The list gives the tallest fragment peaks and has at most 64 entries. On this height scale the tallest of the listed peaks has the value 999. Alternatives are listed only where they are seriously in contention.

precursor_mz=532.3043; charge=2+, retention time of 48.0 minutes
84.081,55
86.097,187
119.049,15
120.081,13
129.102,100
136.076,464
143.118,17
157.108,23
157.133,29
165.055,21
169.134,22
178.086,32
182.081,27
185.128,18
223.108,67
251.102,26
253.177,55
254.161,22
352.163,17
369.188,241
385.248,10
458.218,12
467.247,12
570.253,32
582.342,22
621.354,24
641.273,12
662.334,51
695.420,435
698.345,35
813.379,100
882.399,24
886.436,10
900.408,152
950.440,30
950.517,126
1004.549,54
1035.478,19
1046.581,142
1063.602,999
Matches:
1. RPDPGRPVGL	90%
PTMs: none | Molecular formula: C46H78N16O13 | Intensity explained: 52% | Backbone bonds with an ion: 3 of 9 | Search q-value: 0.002 | Residues the ladder does not order: R1-P2, P4-R6, P7-L10
Identified fragments: immonium L/I at 86.097; b2 at 254.161; b3-NH3 at 352.163; b3 at 369.188; y4 at 385.248; b6-NH3 at 662.334; y7 at 695.420; prec at 1063.602

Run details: Source organism: Homo sapiens. Recorded for this sample: extract: MHC class I immunoprecipitated peptides. Digestion protocol: none (no protease). The mass spectrometer was orbitrap.